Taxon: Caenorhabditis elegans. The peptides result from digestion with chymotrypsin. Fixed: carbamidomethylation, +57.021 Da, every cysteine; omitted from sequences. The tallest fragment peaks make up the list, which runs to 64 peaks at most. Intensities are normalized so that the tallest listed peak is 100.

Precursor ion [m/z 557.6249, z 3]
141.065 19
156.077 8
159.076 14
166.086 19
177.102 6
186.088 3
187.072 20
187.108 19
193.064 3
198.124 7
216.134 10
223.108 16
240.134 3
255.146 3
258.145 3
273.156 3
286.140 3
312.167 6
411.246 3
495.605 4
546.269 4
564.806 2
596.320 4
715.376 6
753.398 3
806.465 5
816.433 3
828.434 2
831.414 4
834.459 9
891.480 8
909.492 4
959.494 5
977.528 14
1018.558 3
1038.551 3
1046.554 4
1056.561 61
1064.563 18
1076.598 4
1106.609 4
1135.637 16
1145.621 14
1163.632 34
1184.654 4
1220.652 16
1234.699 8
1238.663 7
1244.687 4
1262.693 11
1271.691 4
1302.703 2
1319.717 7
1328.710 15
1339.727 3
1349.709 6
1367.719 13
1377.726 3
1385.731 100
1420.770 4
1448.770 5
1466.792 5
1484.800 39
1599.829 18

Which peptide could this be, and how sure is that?
1) ADVGGSKPKREHSVGF, probability 99%

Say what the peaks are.
| m/z | ion |
|---|---|
| 166.086 | y(1) |
| 223.108 | y(2) |
| 546.269 | y(5) |
| 831.414 | y(7) |
| 1056.561 | y(9) |
| 1184.654 | y(10) |
| 1271.691 | y(11) |
| 1328.710 | y(12) |
| 1385.731 | y(13) |
| 1484.800 | y(14) |
| 495.605 | y(14)³⁺ |
| 1599.829 | y(15) |
| 187.072 | b(2) |
| 286.140 | b(3) |
| 1349.709 | b(13) |
| 1448.770 | b(14) |
| 753.398 | b(15)²⁺ |
| 1038.551 | y(9)-H2O |
| 1367.719 | y(13)-H2O |
| 1466.792 | y(14)-H2O |
| 159.076 | a(2) |
| 258.145 | a(3) |
| 1420.770 | a(14) |
| 187.108 | int. SV |
| 198.124 | int. SK-H2O |
| 216.134 | int. SK |
| 255.146 | int. GSK-H2O |
| 273.156 | int. GSK |